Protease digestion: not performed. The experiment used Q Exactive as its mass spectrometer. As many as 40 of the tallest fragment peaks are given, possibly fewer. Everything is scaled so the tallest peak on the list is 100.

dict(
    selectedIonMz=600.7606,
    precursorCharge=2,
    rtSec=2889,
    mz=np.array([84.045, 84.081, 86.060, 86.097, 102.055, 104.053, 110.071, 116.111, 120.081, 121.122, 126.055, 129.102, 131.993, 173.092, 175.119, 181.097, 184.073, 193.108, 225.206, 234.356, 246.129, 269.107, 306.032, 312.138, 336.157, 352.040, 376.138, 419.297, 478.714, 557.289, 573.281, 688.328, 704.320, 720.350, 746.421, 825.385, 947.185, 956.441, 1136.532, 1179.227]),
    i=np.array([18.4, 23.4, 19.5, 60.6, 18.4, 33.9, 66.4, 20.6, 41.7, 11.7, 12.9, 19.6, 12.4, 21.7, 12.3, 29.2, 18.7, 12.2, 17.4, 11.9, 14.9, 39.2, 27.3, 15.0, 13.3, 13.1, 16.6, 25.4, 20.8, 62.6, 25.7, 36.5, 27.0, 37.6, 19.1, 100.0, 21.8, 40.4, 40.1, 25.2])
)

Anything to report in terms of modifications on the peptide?
Yep: oxidation on M1.

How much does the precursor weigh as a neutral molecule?
It comes to 1199.507 Da, via (m/z − 1.00728) × 2.

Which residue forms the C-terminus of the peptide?
It is glycine (G).

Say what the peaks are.
173.092: y2 +PG
557.289: y5 +PRM
688.328: y6 +M
825.385: y7 +H
956.441: y8 +M
478.714: y8++
376.138: b3 +M(+15.99)PM
336.157: y6-NH3++
181.097: b2-CH4SO
312.138: b3-CH4SO
104.053: immonium M
110.071: immonium H

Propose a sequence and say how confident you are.
M(+15.99)PMHMPRMPG
ID confidence: confident

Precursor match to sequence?
The error is -0.5 ppm relative to the theoretical m/z of 600.7609.

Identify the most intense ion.
mz=825.385; ion=y7; description=the last 7 residues (HMPRMPG), charge 1+

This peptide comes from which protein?
Enamelin (ENAM, Q9NRM1), residues 40 to 49.

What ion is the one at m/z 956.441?
The identity of the m/z 956.441 peak is y8: the last 8 residues (MHMPRMPG), charge 1+.